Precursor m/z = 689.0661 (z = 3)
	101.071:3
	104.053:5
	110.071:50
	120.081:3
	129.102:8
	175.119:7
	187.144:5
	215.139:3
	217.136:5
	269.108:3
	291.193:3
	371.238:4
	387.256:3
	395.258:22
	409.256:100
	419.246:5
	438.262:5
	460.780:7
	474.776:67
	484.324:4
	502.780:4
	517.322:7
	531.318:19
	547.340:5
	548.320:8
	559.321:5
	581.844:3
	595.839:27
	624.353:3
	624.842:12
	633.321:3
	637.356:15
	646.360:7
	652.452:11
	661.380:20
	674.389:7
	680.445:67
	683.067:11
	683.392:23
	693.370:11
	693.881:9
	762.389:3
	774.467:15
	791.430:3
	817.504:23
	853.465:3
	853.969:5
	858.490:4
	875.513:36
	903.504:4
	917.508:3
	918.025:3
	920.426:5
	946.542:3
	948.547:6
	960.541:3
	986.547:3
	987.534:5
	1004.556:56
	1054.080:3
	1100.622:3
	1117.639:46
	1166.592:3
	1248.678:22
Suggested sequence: TIRIPVHMIETINKLMR
Estimated probability: 0.99
Mods: none; Calculated mass: 2064.1700 Da; Explained intensity: 85%; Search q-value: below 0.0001; Precursor neutral mass: 2064.176 Da
Ions assigned: y(1) 175.119 | y(3) 419.246 | y(4) 547.340 | y(5) 661.380 | y(6) 774.467 | y(7) 875.513 | y(7)(2+) 438.262 | y(8) 1004.556 | y(8)(2+) 502.780 | y(9) 1117.639 | y(9)(2+) 559.321 | y(10) 1248.678 | y(10)(2+) 624.842 | y(11)(2+) 693.370 | y(13)(2+) 791.430 | b(2) 215.139 | b(3) 371.238 | b(4) 484.324 | b(5)(2+) 291.193 | b(6) 680.445 | b(7) 817.504 | b(7)(2+) 409.256 | b(8) 948.547 | b(8)(2+) 474.776 | b(9)(2+) 531.318 | b(10)(2+) 595.839 | b(11)(2+) 646.360 | y(7)-17 858.490 | y(8)-18 986.547 | y(8)-17 987.534 | y(9)-17 1100.622 | y(15)-17(2+) 917.508 | b(11)-18(2+) 637.356 | a(2) 187.144 | a(6) 652.452 | precursor-18(3+) 683.067 | precursor-17(3+) 683.392 | int. HM 269.108 | M immonium 104.053 | H immonium 110.071

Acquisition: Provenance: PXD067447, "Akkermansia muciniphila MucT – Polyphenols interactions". Sample: Akkermansia muciniphila ATCC BAA-835. Sample details: strain: MucT (ATCC BAA-835); material: cells; medium: basal medium; treatment: vehicle control; time: 12 h. Protease used: trypsin. Instrument: Orbitrap Exploris 480, HCD.